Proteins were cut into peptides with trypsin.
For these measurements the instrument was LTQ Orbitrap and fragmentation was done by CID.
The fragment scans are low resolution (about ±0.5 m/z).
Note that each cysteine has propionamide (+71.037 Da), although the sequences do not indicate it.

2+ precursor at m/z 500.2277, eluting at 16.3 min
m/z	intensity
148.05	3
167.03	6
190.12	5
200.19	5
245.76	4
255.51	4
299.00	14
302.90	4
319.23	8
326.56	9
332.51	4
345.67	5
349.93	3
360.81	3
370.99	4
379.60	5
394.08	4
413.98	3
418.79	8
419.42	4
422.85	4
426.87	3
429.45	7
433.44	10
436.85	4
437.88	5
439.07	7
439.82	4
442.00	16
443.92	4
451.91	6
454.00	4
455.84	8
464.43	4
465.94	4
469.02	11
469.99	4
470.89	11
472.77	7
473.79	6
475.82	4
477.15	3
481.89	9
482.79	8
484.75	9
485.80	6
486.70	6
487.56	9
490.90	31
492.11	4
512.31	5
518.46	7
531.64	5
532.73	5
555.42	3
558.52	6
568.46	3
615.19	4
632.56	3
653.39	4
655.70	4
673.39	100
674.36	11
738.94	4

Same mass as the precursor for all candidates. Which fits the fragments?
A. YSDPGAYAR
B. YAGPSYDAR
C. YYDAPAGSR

C - YYDAPAGSR.

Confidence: 90%
Fragment assignments:
299.00 a2
319.23 y3
442.00 b3
487.56 y5
490.90 precursor-H2O++
673.39 y7
674.36 y7 isotope